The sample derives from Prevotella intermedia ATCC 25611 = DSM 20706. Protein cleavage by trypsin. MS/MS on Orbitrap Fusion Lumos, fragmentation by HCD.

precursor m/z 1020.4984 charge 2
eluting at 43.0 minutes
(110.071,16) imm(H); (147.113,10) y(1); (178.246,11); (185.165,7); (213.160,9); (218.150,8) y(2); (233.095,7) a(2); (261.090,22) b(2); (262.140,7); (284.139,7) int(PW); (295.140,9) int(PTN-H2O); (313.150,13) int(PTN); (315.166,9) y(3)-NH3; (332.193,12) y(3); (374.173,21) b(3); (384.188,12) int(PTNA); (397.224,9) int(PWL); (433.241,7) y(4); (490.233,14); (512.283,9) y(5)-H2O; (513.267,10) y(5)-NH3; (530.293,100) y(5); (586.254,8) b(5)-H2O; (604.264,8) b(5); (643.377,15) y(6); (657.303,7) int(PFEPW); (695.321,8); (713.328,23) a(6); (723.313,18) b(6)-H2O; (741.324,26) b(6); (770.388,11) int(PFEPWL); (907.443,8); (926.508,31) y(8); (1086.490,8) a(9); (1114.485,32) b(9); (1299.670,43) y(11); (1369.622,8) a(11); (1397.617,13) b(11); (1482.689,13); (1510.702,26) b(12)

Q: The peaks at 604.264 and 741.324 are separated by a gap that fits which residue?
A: A difference of 137.060 is observed; it matches histidine (H), residue mass 137.059.

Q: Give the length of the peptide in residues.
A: Peptide length = 17 residues.

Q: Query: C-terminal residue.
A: Lysine [K].

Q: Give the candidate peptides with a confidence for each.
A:
  MEIETHPFEPWLPTNAK | firm

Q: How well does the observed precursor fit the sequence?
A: Against the calculated m/z of 1020.4984, the error is 0.0 ppm.